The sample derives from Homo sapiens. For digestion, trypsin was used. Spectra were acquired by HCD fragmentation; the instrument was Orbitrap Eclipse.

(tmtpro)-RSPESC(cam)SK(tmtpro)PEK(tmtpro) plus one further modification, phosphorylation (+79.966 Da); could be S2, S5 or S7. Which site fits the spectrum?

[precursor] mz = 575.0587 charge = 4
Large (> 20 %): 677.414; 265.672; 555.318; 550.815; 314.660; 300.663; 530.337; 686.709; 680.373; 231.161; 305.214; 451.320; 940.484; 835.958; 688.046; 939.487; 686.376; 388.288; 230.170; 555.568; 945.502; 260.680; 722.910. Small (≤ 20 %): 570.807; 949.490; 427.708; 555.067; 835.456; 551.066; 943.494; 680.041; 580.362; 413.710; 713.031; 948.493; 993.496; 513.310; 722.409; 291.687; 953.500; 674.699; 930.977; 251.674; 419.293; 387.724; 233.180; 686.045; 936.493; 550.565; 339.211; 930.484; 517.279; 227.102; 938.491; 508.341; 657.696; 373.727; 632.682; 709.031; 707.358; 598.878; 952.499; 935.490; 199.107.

It is S2, and not S5, that fits b2²⁺ at 314.660, b4²⁺ at 427.708 and y9²⁺ at 835.456. S2 fits b2²⁺ at 314.660, b4²⁺ at 427.708 and y9²⁺ at 835.456; the alternative, S7, fails to. The position is S2, as in (tmtpro)-RS(ph)PESC(cam)SK(tmtpro)PEK(tmtpro).

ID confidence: 0.99
Peak labels: 451.320: y1, 580.362: y2, 677.414: y3, 339.211: y3²⁺, 598.878: y5²⁺, 722.409: y7²⁺, 835.456: y9²⁺, 231.161: b1²⁺, 314.660: b2²⁺, 427.708: b4²⁺, 530.337: b2-H3PO4, 265.672: b2-H3PO4²⁺, 707.358: b3-H2O, 550.565: parent-H3PO4⁴⁺, 570.807: parent-NH3⁴⁺, 680.373: int(C(cam)SK(tmtpro)), 993.496: int(PESC(cam)SK(tmtpro)), 305.214: whole tag, 722.910: y7²⁺ iso1